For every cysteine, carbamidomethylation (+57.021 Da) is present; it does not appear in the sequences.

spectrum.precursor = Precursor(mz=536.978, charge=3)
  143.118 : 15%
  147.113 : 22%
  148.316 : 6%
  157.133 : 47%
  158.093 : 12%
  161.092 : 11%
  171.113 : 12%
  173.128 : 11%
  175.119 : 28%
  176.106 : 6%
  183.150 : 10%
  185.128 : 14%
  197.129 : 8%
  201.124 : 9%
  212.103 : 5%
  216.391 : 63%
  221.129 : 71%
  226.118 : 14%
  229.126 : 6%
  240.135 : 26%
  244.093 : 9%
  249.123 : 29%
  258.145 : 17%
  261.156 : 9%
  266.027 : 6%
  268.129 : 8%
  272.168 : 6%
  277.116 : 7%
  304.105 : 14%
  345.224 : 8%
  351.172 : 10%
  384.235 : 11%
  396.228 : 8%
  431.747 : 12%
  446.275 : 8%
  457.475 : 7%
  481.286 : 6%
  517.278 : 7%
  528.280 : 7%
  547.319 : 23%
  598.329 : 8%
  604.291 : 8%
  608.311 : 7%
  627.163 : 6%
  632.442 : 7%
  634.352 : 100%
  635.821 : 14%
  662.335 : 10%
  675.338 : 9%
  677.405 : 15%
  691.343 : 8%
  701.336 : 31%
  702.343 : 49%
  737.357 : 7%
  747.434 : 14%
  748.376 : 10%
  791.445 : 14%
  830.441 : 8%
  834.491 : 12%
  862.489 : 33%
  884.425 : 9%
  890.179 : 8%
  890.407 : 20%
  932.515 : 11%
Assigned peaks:
175.119 y1 +R
345.224 y3 +VA
446.275 y4 +T
547.319 y5 +T
634.352 y6 +S
747.434 y7 +I
932.515 y9 +NA
384.235 b3 +LRN
481.286 b4 +P
677.405 b6 +PV
791.445 b7 +N
396.228 b7^2
862.489 b8 +A
431.747 b8^2
158.093 y1-NH3
229.126 y2-NH3
834.491 a8
Putative IDs:
- LRNPPVNAISTTVAR - secure, 99%
Elemental formula: C69H121N23O21
Theoretical neutral mass: 1607.9107 Da
Cleavages seen: 10 of 14
Species: Bos taurus
Observed mass: 1607.912 Da

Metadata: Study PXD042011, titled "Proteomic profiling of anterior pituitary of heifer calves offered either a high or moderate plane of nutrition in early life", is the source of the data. Material from Bos taurus was analysed. Experimental condition: material: anterior pituitary; time: 21 weeks of age. The protein sample was treated with trypsin for digestion. The instrument was Q Exactive HF, and the fragmentation method was HCD.